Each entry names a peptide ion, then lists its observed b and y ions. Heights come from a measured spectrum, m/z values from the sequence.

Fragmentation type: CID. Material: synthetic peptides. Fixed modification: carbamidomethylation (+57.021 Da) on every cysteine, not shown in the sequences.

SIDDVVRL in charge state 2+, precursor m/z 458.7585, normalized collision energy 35
(132.102,2) <y1>
(201.123,29) <b2>
(288.203,15) <y2>
(316.150,7) <b3>
(358.701,10) <y6^2+>
(387.271,31) <y3>
(393.211,79) <b7^2+>
(415.243,5) <y7^2+>
(431.177,14) <b4>
(486.340,6) <y4>
(530.246,13) <b5>
(601.367,10) <y5>
(629.314,7) <b6>
(716.394,100) <y6>
(785.415,16) <b7>

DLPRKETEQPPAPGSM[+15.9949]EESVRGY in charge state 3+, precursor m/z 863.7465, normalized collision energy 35
(395.204,2) <y3>
(482.272,1) <b4>
(485.254,1) <b8^2+>
(494.272,1) <y4>
(549.283,2) <b9^2+>
(581.304,5) <y5>
(597.809,4) <b10^2+>
(610.367,2) <b5>
(614.269,18) <y11^2+>
(646.336,2) <b11^2+>
(649.788,2) <y12^2+>
(681.854,14) <b12^2+>
(698.314,2) <y13^2+>
(710.347,3) <y6>
(730.381,1) <b13^2+>
(739.410,2) <b6>
(746.840,100) <y14^2+>
(758.891,1) <b14^2+>
(802.407,5) <b15^2+>
(839.389,3) <y7>
(840.457,2) <b7>
(940.446,2) <b17^2+>
(969.500,6) <b8>
(986.425,3) <y8>
(1004.968,3) <b18^2+>
(1054.484,1) <y19^2+>
(1073.457,2) <y9>
(1097.559,44) <b9>
(1130.478,3) <y10>
(1181.061,2) <y21^2+>
(1227.531,29) <y11>
(1298.568,2) <y12>
(1362.701,10) <b12>
(1395.621,8) <y13>
(1492.674,5) <y14>

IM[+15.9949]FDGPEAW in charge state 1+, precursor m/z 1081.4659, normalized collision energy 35
(502.230,9) <y4>
(523.222,5) <b4>
(559.251,18) <y5>
(580.244,2) <b5>
(674.278,7) <y6>
(677.296,1) <b6>
(806.339,19) <b7>
(821.346,30) <y7>
(877.376,100) <b8>
(968.382,2) <y8>

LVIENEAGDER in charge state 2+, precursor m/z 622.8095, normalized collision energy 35
(213.160,23) <b2>
(304.162,27) <y2>
(326.244,9) <b3>
(419.188,7) <y3>
(455.286,12) <b4>
(460.191,1) <y8^2+>
(476.210,39) <y4>
(516.733,81) <y9^2+>
(547.247,56) <y5>
(566.267,6) <y10^2+>
(569.329,7) <b5>
(676.290,20) <y6>
(698.372,16) <b6>
(769.409,10) <b7>
(790.333,64) <y7>
(826.430,2) <b8>
(919.375,61) <y8>
(941.457,20) <b9>
(1032.459,100) <y9>
(1070.500,3) <b10>
(1131.528,2) <y10>

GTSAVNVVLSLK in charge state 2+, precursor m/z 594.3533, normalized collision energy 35
(260.197,6) <y2>
(317.146,8) <b4>
(347.229,60) <y3>
(416.214,19) <b5>
(436.284,4) <y8^2+>
(460.313,38) <y4>
(515.319,45) <y10^2+>
(530.257,4) <b6>
(559.381,41) <y5>
(565.843,2) <y11^2+>
(629.325,9) <b7>
(658.450,21) <y6>
(728.394,15) <b8>
(772.493,100) <y7>
(841.478,36) <b9>
(871.561,56) <y8>
(928.510,6) <b10>
(942.598,14) <y9>
(1029.630,22) <y10>
(1041.594,6) <b11>

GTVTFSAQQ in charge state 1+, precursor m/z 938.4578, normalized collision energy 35
(275.135,5) <y2>
(346.172,5) <y3>
(433.204,26) <y4>
(506.261,17) <b5>
(580.273,33) <y5>
(593.293,17) <b6>
(664.330,42) <b7>
(681.320,64) <y6>
(780.389,15) <y7>
(792.389,100) <b8>

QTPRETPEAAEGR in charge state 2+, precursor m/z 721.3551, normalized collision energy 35
(232.140,12) <y2>
(503.257,14) <y5>
(606.802,5) <y11^2+>
(612.310,3) <b5>
(657.326,3) <y12^2+>
(713.358,100) <b6>
(729.353,7) <y7>
(830.400,5) <y8>
(939.453,9) <b8>
(959.443,3) <y9>
(1081.527,2) <b10>
(1210.570,10) <b11>
(1212.597,2) <y11>

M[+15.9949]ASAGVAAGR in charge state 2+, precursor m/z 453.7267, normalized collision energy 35
(175.119,2) <y1>
(219.080,73) <b2>
(232.140,17) <y2>
(303.178,18) <y3>
(306.112,21) <b3>
(344.690,1) <y8^2+>
(374.215,65) <y4>
(377.149,18) <b4>
(434.170,8) <b5>
(473.283,15) <y5>
(530.305,82) <y6>
(533.239,19) <b6>
(601.342,73) <y7>
(604.276,10) <b7>
(675.313,10) <b8>
(688.374,100) <y8>
(732.334,1) <b9>
(759.411,7) <y9>

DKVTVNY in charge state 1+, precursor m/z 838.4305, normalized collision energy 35
(244.129,3) <b2>
(296.124,6) <y2>
(343.198,9) <b3>
(395.193,1) <y3>
(444.245,18) <b4>
(496.240,10) <y4>
(543.314,72) <b5>
(595.309,21) <y5>
(657.357,100) <b6>
(723.404,11) <y6>

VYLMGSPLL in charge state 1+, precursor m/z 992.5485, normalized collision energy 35
(342.239,32) <y3>
(376.223,6) <b3>
(429.271,19) <y4>
(486.292,20) <y5>
(507.264,5) <b4>
(564.285,5) <b5>
(617.333,32) <y6>
(651.317,84) <b6>
(730.417,100) <y7>
(748.370,6) <b7>
(861.454,75) <b8>
(893.480,2) <y8>

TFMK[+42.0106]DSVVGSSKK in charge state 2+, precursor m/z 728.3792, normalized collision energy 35
(249.123,13) <b2>
(275.208,7) <y2>
(303.184,3) <y6^2+>
(352.719,5) <y7^2+>
(362.240,8) <y3>
(380.164,5) <b3>
(396.235,2) <y8^2+>
(426.202,3) <b7^2+>
(449.272,15) <y4>
(453.748,7) <y9^2+>
(504.247,5) <b9^2+>
(506.293,46) <y5>
(538.801,25) <y10^2+>
(547.763,3) <b10^2+>
(550.269,15) <b4>
(591.279,3) <b11^2+>
(604.321,100) <y11^2+>
(605.362,37) <y6>
(655.326,8) <b12^2+>
(665.296,30) <b5>
(677.855,26) <y12^2+>
(704.430,16) <y7>
(752.328,2) <b6>
(791.462,54) <y8>
(851.397,9) <b7>
(906.489,75) <y9>
(950.465,10) <b8>
(1007.487,3) <b9>
(1076.595,52) <y10>
(1094.519,4) <b10>
(1181.551,2) <b11>
(1207.635,34) <y11>
(1309.646,10) <b12>